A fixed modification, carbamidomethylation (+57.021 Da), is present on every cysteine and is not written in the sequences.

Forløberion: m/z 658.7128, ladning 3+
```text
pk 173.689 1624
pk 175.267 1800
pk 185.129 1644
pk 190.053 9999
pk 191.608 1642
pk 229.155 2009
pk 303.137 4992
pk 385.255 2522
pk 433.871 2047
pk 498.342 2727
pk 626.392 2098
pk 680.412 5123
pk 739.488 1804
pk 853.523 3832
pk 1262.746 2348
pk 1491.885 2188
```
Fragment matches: 190.053 b1; 680.412 y12(2+); 303.137 b2; 853.523 y7; 498.342 y4; 385.255 y3; 1262.746 y11; 626.392 y5; 739.488 y6; 185.129 int. LA
Suggested sequence: (+42.01)-M(+15.99)LAQLPPALQNLQLPLR
Certainty: firm, 99%
Mods: acetylation on the N-terminus and oxidation on M1
Chemical formula: C89H152N24O24S
Calculated mass: 1973.1132 Da
Precursor error: +1.7 ppm
Cleavages seen: 9 of 16
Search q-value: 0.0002
Measured neutral mass: 1973.117 Da

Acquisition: Proteins were cut into peptides with trypsin. Acquisition: HCD on Q Exactive.